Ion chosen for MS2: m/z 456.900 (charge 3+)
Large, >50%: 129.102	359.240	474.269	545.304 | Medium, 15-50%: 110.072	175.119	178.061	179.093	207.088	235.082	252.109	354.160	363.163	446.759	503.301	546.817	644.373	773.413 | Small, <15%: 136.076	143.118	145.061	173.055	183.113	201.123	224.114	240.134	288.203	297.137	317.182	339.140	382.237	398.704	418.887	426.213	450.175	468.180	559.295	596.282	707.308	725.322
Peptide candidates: {"[Carbamidomethyl]-GHSEKEVADAIR": "60%", "GH[Carbamidomethyl]SEKEVADAIR": "15%"}
Precursor neutral mass: 1367.678 Da
Fragment matches under the best match:
m/z 175.12: y1
m/z 288.20: y2
m/z 359.24: y3
m/z 474.27: y4
m/z 545.30: y5
m/z 644.37: y6
m/z 773.41: y7
m/z 559.30: y10²⁺
m/z 418.89: y11³⁺
m/z 252.11: b2
m/z 339.14: b3
m/z 468.18: b4
m/z 596.28: b5
m/z 725.32: b6
m/z 363.16: b6²⁺
m/z 450.18: b4-H2O
m/z 707.31: b6-H2O
m/z 354.16: b6-H2O²⁺
m/z 224.11: a2
m/z 110.07: immonium H

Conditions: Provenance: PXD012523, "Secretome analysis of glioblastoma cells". Sample organism: Homo sapiens. Experimental condition: strain: LN308 glioblastoma cell line; material: conditioned medium (secretome); medium: serum-free DMEM; extract: ethanol-precipitated proteins, tryptic digest. Digestion of the proteins employed trypsin. These are HCD spectra acquired on Q Exactive.